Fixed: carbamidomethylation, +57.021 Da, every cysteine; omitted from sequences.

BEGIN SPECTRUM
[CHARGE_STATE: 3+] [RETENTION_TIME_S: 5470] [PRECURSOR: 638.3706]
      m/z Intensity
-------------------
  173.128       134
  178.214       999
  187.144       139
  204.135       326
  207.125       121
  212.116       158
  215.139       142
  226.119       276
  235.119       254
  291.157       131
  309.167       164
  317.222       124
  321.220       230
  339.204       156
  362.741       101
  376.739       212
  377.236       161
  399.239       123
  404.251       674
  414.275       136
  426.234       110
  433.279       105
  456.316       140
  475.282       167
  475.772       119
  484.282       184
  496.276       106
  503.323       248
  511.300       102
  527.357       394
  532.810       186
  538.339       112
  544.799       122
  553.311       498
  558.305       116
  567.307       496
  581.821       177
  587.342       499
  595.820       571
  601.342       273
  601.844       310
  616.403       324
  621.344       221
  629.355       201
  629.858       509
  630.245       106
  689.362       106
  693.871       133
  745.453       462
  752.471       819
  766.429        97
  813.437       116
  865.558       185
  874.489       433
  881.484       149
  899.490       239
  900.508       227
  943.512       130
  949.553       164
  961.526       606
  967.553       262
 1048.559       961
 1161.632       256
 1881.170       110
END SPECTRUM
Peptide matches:
1. LTKIAPQLSSEELVSLGK	firm
Precursor error: +1.0 ppm
Bond coverage: 14 of 17
Order not fixed by the main ion series: K3-I4, P6-Q7, G17-K18
Ions assigned:
mz,ion
204.135,y2 +GK
317.222,y3 +L
404.251,y4 +S
503.323,y5 +V
616.403,y6 +L
745.453,y7 +E
874.489,y8 +E
961.526,y9 +S
1048.559,y10 +S
1161.632,y11 +L
693.871,y13²⁺ +PQ
900.508,y17²⁺
215.139,b2 +LT
456.316,b4 +KI
527.357,b5 +A
752.471,b7 +PQ
376.739,b7²⁺
865.558,b8 +L
433.279,b8²⁺
943.512,y9-H2O
511.300,b10-H2O²⁺
187.144,a2
226.119,internal PQ
339.204,internal PQL
414.275,internal TKIA
426.234,internal PQLS

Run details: Origin (species): Macaca mulatta. Conditions of this sample: material: depleted plasma; health: cortical injury of primary motor cortex; time: 14 days after injury (before second infusion). The enzyme used for digestion was trypsin. The spectra come from Orbitrap Fusion Lumos, and fragmentation was by HCD.